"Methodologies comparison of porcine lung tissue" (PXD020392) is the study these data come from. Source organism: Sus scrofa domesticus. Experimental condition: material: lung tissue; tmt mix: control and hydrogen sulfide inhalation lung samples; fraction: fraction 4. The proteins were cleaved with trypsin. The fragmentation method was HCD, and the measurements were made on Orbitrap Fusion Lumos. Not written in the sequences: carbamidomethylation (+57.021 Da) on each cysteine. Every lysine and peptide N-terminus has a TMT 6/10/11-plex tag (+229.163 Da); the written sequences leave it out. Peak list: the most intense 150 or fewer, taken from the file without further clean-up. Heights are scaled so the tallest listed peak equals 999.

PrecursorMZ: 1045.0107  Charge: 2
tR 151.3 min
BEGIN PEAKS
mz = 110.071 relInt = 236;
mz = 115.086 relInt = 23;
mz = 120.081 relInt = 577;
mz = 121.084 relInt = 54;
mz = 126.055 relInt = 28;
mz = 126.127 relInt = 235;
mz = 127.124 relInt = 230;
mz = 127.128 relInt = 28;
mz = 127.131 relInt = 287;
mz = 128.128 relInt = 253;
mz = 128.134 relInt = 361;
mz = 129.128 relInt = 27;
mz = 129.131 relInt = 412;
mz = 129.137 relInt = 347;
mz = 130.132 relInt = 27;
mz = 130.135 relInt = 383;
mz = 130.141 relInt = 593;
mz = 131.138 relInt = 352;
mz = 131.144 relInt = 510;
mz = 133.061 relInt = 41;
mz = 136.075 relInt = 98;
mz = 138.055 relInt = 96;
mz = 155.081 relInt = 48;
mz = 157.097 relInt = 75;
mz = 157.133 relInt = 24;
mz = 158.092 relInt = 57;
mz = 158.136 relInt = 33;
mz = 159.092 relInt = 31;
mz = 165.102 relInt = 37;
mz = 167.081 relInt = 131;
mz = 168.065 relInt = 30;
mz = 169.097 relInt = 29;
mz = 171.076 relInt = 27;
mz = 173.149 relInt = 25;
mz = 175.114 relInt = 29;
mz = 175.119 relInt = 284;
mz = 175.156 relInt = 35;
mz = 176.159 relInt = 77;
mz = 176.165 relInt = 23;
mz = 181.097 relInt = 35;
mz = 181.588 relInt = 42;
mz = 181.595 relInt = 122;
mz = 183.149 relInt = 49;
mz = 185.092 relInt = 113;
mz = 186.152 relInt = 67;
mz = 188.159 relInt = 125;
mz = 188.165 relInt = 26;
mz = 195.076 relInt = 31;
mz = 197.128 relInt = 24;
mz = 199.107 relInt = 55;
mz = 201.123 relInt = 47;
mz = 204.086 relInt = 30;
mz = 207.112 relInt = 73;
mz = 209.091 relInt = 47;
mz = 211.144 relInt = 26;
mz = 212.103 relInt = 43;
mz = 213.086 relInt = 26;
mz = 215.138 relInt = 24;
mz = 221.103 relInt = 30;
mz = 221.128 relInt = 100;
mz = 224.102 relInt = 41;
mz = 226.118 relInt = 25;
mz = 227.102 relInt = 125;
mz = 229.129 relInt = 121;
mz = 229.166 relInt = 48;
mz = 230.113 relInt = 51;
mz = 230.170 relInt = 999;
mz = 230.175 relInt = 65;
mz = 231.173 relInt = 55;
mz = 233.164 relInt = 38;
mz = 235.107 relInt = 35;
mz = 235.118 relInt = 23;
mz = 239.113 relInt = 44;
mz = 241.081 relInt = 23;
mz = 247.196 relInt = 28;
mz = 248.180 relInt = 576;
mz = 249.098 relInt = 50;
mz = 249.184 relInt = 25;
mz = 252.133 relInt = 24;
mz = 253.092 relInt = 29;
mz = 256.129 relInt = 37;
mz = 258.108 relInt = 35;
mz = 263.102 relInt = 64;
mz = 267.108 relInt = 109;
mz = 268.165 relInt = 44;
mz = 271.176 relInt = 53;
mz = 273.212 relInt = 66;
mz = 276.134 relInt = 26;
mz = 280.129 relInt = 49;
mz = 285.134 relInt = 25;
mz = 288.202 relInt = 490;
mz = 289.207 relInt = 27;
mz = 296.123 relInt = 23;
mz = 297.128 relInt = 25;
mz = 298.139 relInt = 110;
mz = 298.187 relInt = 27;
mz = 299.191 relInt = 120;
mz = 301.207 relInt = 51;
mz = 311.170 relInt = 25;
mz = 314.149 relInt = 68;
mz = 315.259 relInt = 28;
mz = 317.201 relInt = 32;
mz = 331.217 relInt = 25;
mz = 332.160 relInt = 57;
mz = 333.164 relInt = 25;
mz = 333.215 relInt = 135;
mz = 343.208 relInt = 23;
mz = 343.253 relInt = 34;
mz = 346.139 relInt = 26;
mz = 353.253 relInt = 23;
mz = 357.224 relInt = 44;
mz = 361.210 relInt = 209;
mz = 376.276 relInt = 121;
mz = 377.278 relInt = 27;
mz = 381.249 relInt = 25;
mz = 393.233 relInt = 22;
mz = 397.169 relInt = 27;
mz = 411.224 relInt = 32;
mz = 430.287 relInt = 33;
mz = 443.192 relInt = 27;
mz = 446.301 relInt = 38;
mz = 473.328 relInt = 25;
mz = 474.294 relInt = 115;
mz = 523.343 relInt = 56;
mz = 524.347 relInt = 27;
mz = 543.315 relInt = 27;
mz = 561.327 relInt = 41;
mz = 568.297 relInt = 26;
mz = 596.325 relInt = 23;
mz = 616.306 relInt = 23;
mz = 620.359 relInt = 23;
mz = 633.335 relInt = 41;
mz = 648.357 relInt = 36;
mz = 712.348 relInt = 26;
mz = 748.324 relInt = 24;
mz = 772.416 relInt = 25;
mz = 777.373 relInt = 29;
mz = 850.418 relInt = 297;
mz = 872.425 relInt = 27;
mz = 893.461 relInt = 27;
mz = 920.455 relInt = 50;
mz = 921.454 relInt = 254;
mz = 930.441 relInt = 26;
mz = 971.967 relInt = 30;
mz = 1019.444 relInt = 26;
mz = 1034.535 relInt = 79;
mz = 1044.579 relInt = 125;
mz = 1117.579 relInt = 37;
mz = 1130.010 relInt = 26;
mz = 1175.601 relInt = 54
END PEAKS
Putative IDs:
* MLSSSDAITQEFM[Oxidation]DLR: 99%
Share of listed intensity explained: 58%
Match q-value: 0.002
Precursor neutral mass: 2088.007 Da
Fragment assignments:
230.170 tag ion
130.141 tag reporter
120.081 immonium F
131.144 tag reporter
288.202 y_2+
129.131 tag reporter
130.135 tag reporter
128.134 tag reporter
131.138 tag reporter
129.137 tag reporter
850.418 b_6+
127.131 tag reporter
175.119 y_1+
921.454 b_7+
128.128 tag reporter
126.127 tag reporter
127.124 tag reporter
361.210 b_1+
333.215 a_1+
474.294 b_2+
1034.535 b_8+
158.092 y_1-NH3+
231.173 tag ion M+1
121.084 immonium F M+1
1175.601 y_10-CH4SO+
271.176 y_2-NH3+
633.335 y_5-CH4SO+
561.327 b_3+
446.301 a_2+
1117.579 b_9-H2O+
648.357 b_4+
127.128 tag reporter
893.461 a_7+
289.207 y_2+ M+1
543.315 b_3-H2O+
129.128 tag reporter
130.132 tag reporter
620.359 a_4+